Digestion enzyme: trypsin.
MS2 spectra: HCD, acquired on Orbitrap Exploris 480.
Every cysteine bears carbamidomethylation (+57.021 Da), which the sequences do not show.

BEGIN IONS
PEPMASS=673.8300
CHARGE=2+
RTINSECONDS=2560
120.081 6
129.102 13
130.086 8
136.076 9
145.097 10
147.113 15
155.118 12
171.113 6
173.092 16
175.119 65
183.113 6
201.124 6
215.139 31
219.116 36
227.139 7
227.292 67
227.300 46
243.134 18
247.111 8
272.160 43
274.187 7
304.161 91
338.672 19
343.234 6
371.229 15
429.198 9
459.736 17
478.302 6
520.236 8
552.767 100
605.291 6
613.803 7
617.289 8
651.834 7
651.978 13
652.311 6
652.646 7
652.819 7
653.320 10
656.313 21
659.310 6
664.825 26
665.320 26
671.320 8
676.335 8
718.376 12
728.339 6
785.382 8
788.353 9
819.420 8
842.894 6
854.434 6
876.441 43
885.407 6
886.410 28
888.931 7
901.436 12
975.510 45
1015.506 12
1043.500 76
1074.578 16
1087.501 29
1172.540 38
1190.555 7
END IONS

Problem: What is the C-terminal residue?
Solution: Arginine (R).

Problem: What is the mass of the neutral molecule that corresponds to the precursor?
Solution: Multiplying (m/z − 1.00728) by 2 gives a neutral mass of 1345.645 Da.

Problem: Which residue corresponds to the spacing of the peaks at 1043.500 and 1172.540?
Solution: That is a gap of 129.040, so it matches glutamate (E) (residue mass 129.043).

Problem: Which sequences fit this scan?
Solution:
* LEGELERSEER [firm]

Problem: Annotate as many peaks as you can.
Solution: y1 = 175.119, y2 = 304.161, y4 = 520.236, y5 = 676.335, y5²⁺ = 338.672, y7²⁺ = 459.736, y9²⁺ = 552.767, y10²⁺ = 617.289, b2 = 243.134, b4 = 429.198, b6 = 671.320, b9 = 1043.500, b10 = 1172.540, y5-NH3 = 659.310, y6-NH3 = 788.353, y7-NH3 = 901.436, y9-NH3 = 1087.501, b6-H2O = 653.320, a2 = 215.139, a3 = 272.160, a9 = 1015.506, precursor-H2O²⁺ = 664.825, precursor-NH3²⁺ = 665.320

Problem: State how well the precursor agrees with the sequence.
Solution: The expected m/z is 673.8310, making the error -1.4 ppm.

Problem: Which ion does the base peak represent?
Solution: The ion y9²⁺ accounts for m/z 552.767: the last 9 residues (GELERSEER), charge 2+.

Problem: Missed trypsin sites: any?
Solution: Yes, 1: after R7.